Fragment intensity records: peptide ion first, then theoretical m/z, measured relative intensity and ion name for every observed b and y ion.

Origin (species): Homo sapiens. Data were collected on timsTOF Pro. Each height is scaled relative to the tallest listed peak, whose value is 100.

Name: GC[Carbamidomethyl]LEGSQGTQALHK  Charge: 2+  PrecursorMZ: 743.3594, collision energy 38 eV
218.06 100 b2+
284.17 83 y2+
331.14 66 b3+
460.19 14 b4+
468.29 51 y4+
517.21 74 b5+
596.35 36 y5+
604.24 41 b6+
697.40 34 y6+
732.30 57 b7+
754.42 76 y7+
882.48 61 y8+
969.51 81 y9+
1026.53 64 y10+
1155.58 33 y11+
1202.55 16 b12+

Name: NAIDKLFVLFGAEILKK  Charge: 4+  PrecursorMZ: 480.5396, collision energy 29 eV
275.21 58 y2+
299.17 90 b3+
351.23 44 y6++
388.29 26 y3+
414.20 49 b4+
453.28 61 y8++
501.38 38 y4+
509.82 100 y9++
542.29 38 b5+
581.34 69 b10++
630.42 51 y5+
655.38 31 b6+
701.46 44 y6+
758.48 56 y7+
802.45 48 b7+
810.99 27 y14++
905.55 87 y8+

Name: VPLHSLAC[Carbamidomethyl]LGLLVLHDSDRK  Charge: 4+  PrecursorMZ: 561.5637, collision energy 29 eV
267.66 58 b5++
379.18 64 y6++
435.73 73 y7++
439.73 53 b8++
447.27 65 b4+
485.26 27 y8++
505.27 14 y4+
541.80 55 y9++
581.33 58 b11++
598.34 96 y10++
620.30 28 y5+
626.85 100 y11++
647.39 19 b6+
683.40 66 y12++
718.42 42 b7+
757.36 53 y6+
870.44 14 y7+
878.46 70 b8+
969.51 34 y8+
1048.56 41 b10+
1082.60 15 y9+

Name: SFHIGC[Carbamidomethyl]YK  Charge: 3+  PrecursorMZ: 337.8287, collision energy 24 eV
310.18 48 y2+
372.17 100 b3+
389.19 65 y6++
470.21 20 y3+
527.23 52 y4+
640.31 41 y5+

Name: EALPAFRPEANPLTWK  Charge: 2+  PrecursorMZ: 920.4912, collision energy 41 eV
333.19 100 y2+
434.24 67 y3+
547.32 88 y4+
644.38 87 y5+
758.42 75 y6+
785.43 31 b7+
829.46 55 y7+
1055.55 21 y9+
1196.61 61 b11+
1507.79 79 b14+

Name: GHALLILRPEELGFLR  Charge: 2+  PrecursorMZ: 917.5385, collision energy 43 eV
266.12 46 b3+
379.21 98 b4+
492.29 38 y4+
605.38 100 y5+
718.46 28 b7+
734.42 32 y6+
874.56 23 b8+
960.51 40 y8+
1100.66 14 b10+
1399.81 11 b13+
1455.87 12 y12+